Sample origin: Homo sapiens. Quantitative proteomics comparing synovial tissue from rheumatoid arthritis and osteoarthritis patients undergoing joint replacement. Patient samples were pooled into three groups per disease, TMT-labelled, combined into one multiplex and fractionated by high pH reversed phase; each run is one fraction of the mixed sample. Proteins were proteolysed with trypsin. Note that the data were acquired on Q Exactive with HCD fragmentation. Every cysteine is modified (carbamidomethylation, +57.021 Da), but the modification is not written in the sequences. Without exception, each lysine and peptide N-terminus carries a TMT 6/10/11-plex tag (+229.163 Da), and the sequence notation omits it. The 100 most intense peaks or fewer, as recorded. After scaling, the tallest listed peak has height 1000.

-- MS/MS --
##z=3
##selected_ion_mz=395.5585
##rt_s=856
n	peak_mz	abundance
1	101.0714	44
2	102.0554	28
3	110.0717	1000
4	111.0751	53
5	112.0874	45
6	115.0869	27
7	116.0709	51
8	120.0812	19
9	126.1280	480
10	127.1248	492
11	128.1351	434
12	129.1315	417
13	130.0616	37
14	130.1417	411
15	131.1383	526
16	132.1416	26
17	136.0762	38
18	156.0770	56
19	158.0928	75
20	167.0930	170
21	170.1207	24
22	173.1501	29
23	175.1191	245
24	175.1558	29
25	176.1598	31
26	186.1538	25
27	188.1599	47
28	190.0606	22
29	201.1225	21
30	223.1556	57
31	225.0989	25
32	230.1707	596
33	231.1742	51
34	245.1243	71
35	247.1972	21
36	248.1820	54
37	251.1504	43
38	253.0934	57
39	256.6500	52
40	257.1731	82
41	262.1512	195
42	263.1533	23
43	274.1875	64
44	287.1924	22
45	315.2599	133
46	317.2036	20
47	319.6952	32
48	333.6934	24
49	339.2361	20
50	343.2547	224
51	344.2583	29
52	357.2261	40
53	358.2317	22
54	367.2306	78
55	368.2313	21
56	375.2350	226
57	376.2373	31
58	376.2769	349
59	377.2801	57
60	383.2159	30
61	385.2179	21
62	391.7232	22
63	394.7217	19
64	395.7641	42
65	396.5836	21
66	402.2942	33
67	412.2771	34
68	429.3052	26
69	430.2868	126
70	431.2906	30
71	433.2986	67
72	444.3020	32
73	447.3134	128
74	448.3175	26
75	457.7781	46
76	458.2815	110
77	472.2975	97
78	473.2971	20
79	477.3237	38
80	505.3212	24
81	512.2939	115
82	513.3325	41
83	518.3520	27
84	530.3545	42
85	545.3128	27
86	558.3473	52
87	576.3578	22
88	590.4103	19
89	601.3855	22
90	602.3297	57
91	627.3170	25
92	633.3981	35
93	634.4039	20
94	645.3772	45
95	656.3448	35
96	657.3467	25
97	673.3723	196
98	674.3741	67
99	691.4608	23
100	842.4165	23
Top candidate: LSQN(+0.98)HISR, probability 99%
Formula: C47[13C]4H86N15[15N]O16
Theoretical neutral mass: 1183.6512 Da
Bonds covered: 7 of 7
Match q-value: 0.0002
Species: Homo sapiens
Residues the ladder does not order: none
Peak assignments:
  175.1191 y1
  262.1512 y2
  375.2350 y3
  512.2939 y4
  256.6500 y4^2
  627.3170 y5
  842.4165 y7
  343.2547 b1
  430.2868 b2
  558.3473 b3
  673.3723 b4
  158.0928 y1-NH3
  245.1243 y2-NH3
  357.2261 y3-H2O
  412.2771 b2-H2O
  656.3448 b4-NH3
  315.2599 a1
  402.2942 a2
  530.3545 a3
  645.3772 a4
  201.1225 int. IS
  223.1556 int. HI-CO
  225.0989 int. N(+0.98)H-CO
  251.1504 int. HI
  253.0934 int. N(+0.98)H
  101.0714 imm. Q
  110.0717 imm. H
  112.0874 imm. R-NH3
  230.1707 cleaved tag
  126.1280 reporter ion
  127.1248 reporter ion
  128.1351 reporter ion
  129.1315 reporter ion
  130.1417 reporter ion
  131.1383 reporter ion
  111.0751 imm. H M+1
  132.1416 reporter ion M+1
  231.1742 cleaved tag M+1
  263.1533 y2 M+1
  344.2583 b1 M+1
  376.2373 y3 M+1
  431.2906 b2 M+1
  657.3467 b4-NH3 M+1
  674.3741 b4 M+1